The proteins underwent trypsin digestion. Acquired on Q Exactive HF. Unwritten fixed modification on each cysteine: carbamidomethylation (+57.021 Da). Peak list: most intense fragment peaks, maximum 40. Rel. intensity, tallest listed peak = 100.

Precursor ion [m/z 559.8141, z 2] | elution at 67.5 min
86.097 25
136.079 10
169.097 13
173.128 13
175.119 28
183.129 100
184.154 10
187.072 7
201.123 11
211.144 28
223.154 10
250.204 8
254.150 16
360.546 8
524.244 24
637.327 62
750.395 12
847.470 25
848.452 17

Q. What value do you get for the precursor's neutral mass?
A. Taking the proton mass 1.00728 off the m/z and then multiplying by 2 gives 1117.614 Da.

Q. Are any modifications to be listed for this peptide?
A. No, there is none to report.

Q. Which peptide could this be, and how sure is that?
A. VTAPIISFDR
Confidence: 0.99
Other contenders: none in contention

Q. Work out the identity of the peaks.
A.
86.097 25 imm. L/I
136.079 10 ?
169.097 13 int(AP)
173.128 13 a2
175.119 28 y1
183.129 100 ?
184.154 10 ?
187.072 7 ?
201.123 11 b2
211.144 28 int(PI)
223.154 10 ?
250.204 8 ?
254.150 16 b3-H2O
360.546 8 ?
524.244 24 y4
637.327 62 y5
750.395 12 ?
847.470 25 y7
848.452 17 ?

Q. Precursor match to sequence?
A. That is an error of +0.4 ppm, since the calculated m/z is 559.8139.

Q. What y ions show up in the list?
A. y1, y4, y5 and y7.